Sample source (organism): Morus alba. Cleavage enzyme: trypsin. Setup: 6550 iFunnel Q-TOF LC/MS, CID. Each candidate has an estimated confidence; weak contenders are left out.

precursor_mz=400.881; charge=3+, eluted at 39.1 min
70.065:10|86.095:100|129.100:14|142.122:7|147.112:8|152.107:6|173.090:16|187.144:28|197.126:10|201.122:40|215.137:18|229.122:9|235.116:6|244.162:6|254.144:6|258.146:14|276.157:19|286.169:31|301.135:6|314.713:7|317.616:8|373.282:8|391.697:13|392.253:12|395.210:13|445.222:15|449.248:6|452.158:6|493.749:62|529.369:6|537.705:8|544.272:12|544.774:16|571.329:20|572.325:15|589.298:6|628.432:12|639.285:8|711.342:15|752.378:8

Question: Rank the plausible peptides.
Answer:
* ITPHLFTDEK (near certain)

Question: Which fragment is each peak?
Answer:
imm P	70.065
imm L/I	86.095
y1-H2O	129.100
y1	147.112
a2	187.144
b2-H2O	197.126
b2	215.137
int PH	235.116
y2-H2O	258.146
y2	276.157
y7(2+)	445.222
b4	449.248
y8(2+)	493.749
y9(2+)	544.272
int PHLFTD	711.342
y6	752.378

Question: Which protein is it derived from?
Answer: Putative methionine--tRNA ligase (L484_011249, W9RLU8, Morus notabilis), residues 344 to 353.

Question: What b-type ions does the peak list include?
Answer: b2 and b4.

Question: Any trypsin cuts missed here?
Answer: Zero.

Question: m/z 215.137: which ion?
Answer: Peak m/z 215.137 -> b2: the first 2 residues (IT), charge 1+.